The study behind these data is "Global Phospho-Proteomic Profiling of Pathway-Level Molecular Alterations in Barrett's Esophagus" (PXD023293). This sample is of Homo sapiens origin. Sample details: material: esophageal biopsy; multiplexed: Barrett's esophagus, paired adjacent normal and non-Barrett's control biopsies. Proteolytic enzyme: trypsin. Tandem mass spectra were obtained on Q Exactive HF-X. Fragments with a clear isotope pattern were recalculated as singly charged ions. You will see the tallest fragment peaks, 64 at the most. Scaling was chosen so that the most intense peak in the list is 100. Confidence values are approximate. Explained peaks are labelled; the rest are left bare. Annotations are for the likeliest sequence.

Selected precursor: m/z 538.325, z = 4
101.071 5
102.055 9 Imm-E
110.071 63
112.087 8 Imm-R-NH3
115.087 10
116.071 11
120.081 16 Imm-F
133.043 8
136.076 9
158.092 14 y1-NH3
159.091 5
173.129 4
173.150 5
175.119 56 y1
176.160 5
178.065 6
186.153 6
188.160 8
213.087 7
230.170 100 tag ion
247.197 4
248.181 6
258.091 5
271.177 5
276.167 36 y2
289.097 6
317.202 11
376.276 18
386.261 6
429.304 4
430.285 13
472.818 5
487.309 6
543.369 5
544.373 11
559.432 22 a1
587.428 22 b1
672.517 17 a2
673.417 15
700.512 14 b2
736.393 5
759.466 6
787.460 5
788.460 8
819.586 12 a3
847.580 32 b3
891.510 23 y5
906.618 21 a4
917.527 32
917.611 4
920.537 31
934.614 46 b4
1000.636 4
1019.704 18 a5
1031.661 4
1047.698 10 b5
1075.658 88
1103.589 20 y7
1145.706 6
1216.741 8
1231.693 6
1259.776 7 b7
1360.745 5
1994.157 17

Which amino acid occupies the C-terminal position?
Arginine [R].

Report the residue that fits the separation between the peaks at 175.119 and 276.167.
For a gap of 101.048, the match is threonine (T), with residue mass 101.048.

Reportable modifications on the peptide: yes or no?
Yes, list a TMT 6/10/11-plex tag on the N-terminus, a TMT 6/10/11-plex tag on K1 and a TMT 6/10/11-plex tag on K9.

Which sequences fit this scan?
{"(+229.16)-K(+229.16)IFSIPDEK(+229.16)ETR": "99%"}

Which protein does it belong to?
Ubiquitin carboxyl-terminal hydrolase 15 (USP15, Q9Y4E8), residues 167 to 178.